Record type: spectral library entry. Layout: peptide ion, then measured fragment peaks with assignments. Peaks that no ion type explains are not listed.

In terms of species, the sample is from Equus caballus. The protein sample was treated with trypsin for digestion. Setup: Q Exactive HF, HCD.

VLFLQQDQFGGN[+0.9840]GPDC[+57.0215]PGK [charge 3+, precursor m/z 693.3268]
185.1642	405	a2
204.1345	999	y2
213.1607	552	b2
301.1878	664	y3
337.1525	425	y6 2+
360.2277	473	b3
461.2176	445	y4
673.2985	494	y6
730.3167	573	y7
902.3604	474	y9
959.3885	998	y10
Confidence in the match: 0.98

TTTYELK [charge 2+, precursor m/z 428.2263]
129.1022	239	y1-H2O
130.0863	746	y1-NH3
136.0759	56	imm Y
147.1127	272	y1
175.1075	791	a2
185.0919	166	b2-H2O
203.1027	372	b2
237.1236	159	int. TY-CO
242.1861	65	y2-H2O
260.1967	541	y2
265.1187	225	int. TY
286.1406	69	b3-H2O
293.1128	89	int. YE
371.2287	158	y3-H2O
389.2417	154	y3
394.1604	375	int. TYE
495.2108	49	int. TTYE
507.2443	50	int. TYEL
552.3023	375	y4
653.3502	999	y5
754.3979	280	y6
Confidence in the match: 0.99

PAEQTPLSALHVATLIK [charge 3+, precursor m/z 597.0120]
169.0972	999	b2
260.1969	368	y2
298.1399	549	b3
391.2523	421	y7 2+
426.1972	300	b4
509.2315	333	b5-H2O
526.8255	230	y10 2+
527.2438	440	b5
545.3636	389	y5
573.3013	364	b11 2+
631.8948	833	y12 2+
644.4290	538	y6
682.4207	341	y13 2+
699.8744	607	b14-H2O 2+
708.8777	250	b14 2+
737.9417	235	y14-NH3 2+
781.4943	616	y7
1052.6384	437	y10
1262.7838	639	y12
Confidence in the match: 0.99